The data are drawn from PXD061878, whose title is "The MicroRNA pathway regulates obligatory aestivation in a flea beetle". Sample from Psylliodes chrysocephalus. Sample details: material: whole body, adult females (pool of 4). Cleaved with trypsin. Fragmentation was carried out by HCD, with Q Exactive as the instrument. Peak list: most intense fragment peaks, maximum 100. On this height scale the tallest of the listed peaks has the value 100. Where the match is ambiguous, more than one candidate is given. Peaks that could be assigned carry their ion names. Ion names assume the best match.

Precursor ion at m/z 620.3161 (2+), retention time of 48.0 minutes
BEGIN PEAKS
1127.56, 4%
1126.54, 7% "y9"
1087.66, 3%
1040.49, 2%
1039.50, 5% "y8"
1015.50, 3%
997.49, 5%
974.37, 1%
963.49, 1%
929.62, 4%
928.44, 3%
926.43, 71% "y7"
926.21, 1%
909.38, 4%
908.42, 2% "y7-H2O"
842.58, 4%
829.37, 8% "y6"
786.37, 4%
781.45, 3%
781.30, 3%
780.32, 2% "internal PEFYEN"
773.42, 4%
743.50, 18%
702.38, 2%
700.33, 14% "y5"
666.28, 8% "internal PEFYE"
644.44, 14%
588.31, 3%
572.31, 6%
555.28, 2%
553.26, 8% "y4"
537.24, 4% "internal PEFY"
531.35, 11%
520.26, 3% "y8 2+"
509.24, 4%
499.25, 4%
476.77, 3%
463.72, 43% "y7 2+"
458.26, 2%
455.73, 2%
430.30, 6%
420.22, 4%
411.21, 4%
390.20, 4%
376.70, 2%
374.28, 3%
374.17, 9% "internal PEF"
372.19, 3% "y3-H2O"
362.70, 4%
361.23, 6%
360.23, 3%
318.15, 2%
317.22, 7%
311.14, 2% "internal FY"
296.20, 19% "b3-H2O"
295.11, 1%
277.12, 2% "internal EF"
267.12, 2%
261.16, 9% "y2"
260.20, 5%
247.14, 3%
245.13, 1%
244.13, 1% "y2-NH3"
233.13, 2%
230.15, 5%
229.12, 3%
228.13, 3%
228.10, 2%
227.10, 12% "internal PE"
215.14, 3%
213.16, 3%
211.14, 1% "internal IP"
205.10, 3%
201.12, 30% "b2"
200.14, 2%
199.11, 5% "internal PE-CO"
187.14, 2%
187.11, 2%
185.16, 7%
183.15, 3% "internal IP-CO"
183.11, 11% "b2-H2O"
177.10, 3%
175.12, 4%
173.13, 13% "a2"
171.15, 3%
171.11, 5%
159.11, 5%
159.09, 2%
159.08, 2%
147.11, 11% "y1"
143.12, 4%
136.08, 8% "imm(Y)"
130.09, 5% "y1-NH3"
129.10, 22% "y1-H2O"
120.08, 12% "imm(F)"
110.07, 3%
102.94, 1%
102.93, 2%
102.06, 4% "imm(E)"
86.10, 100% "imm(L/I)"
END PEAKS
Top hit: ISIPEFYENK - 99%
Precursor mass error: -0.5 ppm
Share of listed intensity explained: 65%
Bonds covered: 8 of 9
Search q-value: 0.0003
Source protein: Fatty acyl-CoA reductase (PSYICH_LOCUS14378, A0A9P0D8W1)
Residues: 9-18
Taxon: Psylliodes chrysocephalus
Measured neutral mass: 1238.618 Da
Stretches of unproven order: Y7-E8